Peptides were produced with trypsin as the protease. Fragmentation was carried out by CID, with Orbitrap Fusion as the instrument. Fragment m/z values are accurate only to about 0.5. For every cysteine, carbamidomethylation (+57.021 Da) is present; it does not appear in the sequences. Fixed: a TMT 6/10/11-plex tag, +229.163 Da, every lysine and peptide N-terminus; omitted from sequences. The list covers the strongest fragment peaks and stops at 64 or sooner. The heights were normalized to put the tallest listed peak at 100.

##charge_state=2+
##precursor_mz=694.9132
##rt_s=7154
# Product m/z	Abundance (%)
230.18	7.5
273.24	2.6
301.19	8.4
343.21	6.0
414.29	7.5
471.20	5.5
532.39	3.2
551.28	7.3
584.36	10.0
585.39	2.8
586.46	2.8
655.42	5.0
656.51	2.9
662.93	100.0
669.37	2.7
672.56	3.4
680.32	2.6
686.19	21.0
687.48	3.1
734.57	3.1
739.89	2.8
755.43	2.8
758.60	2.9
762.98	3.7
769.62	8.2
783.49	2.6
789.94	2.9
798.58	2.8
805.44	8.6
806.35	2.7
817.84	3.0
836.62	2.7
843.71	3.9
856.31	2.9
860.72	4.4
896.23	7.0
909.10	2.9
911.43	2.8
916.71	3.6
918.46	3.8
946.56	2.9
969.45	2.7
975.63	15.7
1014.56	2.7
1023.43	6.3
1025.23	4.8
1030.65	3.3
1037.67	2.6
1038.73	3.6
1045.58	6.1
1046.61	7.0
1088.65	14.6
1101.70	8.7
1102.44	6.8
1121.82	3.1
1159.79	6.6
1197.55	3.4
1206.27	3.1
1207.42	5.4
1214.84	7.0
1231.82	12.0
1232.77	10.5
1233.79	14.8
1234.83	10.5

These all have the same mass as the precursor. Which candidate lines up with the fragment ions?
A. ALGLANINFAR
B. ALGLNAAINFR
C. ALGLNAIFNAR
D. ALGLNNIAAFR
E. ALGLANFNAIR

E, ALGLANFNAIR. Totals of matched b and y ions: 12 for A, 10 for B, 10 for C, 9 for D and 15 for E.

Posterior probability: 0.99
Ion assignments:
| m/z | ion |
|---|---|
| 273.24 | a1 |
| 301.19 | b1 |
| 414.29 | b2 |
| 471.20 | b3 |
| 584.36 | b4 |
| 585.39 | b4 13C |
| 655.42 | b5 |
| 686.19 | p-H2O++ |
| 769.62 | b6 |
| 805.44 | y7 |
| 806.35 | y7 13C |
| 916.71 | b7 |
| 918.46 | y8 |
| 975.63 | y9 |
| 1030.65 | b8 |
| 1088.65 | y10 |
| 1101.70 | b9 |
| 1214.84 | b10 |